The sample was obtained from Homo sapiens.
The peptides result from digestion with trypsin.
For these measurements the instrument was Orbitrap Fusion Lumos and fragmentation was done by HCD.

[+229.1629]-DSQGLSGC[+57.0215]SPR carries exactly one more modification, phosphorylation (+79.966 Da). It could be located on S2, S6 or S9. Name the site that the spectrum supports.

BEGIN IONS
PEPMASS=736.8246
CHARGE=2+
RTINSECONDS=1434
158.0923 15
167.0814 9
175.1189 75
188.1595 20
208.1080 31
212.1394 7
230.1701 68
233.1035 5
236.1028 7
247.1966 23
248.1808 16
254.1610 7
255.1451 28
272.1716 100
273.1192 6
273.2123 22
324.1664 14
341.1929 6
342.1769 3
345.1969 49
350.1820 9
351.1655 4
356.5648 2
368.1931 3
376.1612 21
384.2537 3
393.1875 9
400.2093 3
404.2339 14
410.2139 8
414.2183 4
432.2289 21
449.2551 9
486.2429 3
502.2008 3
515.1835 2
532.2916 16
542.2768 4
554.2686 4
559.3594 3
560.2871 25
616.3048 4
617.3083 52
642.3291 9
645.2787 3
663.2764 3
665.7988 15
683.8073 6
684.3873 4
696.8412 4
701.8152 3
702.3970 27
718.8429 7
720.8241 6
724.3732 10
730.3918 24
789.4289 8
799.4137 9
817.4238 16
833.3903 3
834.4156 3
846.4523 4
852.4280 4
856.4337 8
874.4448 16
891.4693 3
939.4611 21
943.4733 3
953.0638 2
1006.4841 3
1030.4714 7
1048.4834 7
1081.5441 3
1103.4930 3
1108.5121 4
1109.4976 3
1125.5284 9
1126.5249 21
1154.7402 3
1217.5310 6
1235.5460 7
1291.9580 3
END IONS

Modification site S9, peptide [+229.1629]-DSQGLSGC[+57.0215]S[+79.9663]PR. Compatible with b6 at 817.4238 and b7 at 874.4448: S9. Not compatible: S6. ion(s): b3 at 560.2871, b4 at 617.3083 and b5 at 730.3918 | fits: S9 | does not fit: S2.

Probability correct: 98%
Peak labels: 175.1189 = y1; 272.1716 = y2; 345.1969 = b1; 432.2289 = b2; 560.2871 = b3; 617.3083 = b4; 730.3918 = b5; 817.4238 = b6; 874.4448 = b7; 158.0923 = y1-NH3; 254.1610 = y2-H2O; 255.1451 = y2-NH3; 341.1929 = y3-H3PO4; 645.2787 = y6-H3PO4; 1030.4714 = y10-H3PO4; 414.2183 = b2-H2O; 542.2768 = b3-H2O; 799.4137 = b6-H2O; 856.4337 = b7-H2O; 1103.4930 = b9-H3PO4; 404.2339 = a2; 532.2916 = a3; 702.3970 = a5; 789.4289 = a6; 846.4523 = a7; 273.1192 = internal SQG; 230.1701 = cleaved tag